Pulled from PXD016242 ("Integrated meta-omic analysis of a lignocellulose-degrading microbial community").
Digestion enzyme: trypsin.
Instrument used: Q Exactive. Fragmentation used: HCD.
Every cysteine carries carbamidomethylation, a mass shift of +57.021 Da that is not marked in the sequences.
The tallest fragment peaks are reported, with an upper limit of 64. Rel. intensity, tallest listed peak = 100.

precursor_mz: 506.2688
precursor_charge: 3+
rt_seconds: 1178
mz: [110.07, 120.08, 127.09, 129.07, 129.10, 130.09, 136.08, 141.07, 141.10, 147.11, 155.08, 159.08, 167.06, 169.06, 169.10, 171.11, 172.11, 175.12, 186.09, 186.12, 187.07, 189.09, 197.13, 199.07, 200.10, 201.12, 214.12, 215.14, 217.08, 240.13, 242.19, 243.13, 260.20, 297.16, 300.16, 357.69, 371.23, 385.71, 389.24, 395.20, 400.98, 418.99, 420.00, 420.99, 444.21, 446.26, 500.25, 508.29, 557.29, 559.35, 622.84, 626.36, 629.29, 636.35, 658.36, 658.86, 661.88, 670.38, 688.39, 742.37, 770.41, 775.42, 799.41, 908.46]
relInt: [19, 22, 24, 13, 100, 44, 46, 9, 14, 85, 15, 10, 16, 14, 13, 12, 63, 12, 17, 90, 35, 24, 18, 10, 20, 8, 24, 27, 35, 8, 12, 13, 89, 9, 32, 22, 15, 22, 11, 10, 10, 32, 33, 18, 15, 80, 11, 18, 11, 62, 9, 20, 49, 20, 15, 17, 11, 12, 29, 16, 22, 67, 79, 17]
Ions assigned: 147.11 y1; 260.20 y2; 389.24 y3; 446.26 y4; 559.35 y5; 688.39 y6; 775.42 y7; 186.09 b2; 500.25 b5; 629.29 b6; 742.37 b7; 129.10 y1-H2O; 130.09 y1-NH3; 242.19 y2-H2O; 371.23 y3-H2O; 670.38 y6-H2O; 169.06 b2-NH3; 297.16 b3-NH3; 300.16 internal EIG; 444.21 internal KGEE
Peptide: GQKGEELSEIGELK
Confidence: firm, 99%
Modified residues: none
Elemental formula: C64H109N17O25
Precursor error: +4.3 ppm
Share of listed intensity explained: 44%
Bond coverage: 10 of 13
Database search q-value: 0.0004
From protein: Dihydroorotase (pyrC, A3DE07)
Protein's organism: Acetivibrio thermocellus
Observed mass: 1515.785 Da
Order not fixed by the main ion series: G1-Q2, K3-E5